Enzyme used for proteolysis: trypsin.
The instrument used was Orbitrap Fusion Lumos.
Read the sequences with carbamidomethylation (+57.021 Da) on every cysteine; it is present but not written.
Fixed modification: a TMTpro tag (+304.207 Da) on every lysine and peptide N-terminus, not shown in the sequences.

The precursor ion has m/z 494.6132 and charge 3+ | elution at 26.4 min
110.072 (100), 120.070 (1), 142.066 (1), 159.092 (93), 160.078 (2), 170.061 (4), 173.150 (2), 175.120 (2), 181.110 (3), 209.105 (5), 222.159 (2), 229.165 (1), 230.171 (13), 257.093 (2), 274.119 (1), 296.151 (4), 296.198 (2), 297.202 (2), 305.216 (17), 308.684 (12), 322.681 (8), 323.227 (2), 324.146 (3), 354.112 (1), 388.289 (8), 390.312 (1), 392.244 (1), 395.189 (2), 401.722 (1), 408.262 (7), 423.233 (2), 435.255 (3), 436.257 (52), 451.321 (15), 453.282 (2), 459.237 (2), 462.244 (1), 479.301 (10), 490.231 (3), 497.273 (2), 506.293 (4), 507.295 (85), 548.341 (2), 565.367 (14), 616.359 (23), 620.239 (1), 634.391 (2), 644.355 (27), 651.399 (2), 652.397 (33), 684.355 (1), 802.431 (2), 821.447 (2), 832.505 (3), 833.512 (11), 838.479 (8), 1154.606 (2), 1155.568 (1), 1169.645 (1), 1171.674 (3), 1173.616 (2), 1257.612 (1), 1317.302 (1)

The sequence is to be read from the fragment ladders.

The neutral mass is 1480.818 Da for the 3+ precursor at m/z 494.6132.

From the C-terminus, the y series, with water plus one proton (19.018) as its origin:
y1 451.321: +432.303 = K(+304.21)
y2 565.367: +114.046 = N
y3 652.397: +87.030 = S
y4 838.479: +186.082 = W
Taking the last y ion from MH+ leaves 643.35 = an unread stretch

With a proton (1.007) as the starting point, the b ladder from the N-terminus reads:
b1 436.257: +435.250 = M with the terminal +304.21
b2 507.295: +71.038 = A
b3 644.355: +137.060 = H

For the matched peptide, MAHWSNK, the calculated mass is 1480.811 Da.

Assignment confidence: very high, 99%
Ions assigned: imm(H) at 110.072, imm(W) at 159.092, b2 at 507.295, b1 at 436.257, y3 at 652.397, b3 at 644.355, a3 at 616.359, cleaved tag at 305.216, y1 at 451.321, y2 at 565.367, a2 at 479.301, b3^2+ at 322.681, y4 at 838.479, a1 at 408.262, int(AH) at 209.105, int(HW-28) at 296.151, int(AH-28) at 181.110, int(HW) at 324.146, y2-17 at 548.341, y3-18 at 634.391, b5^2+ at 459.237, y4-17 at 821.447, int(WS) at 274.119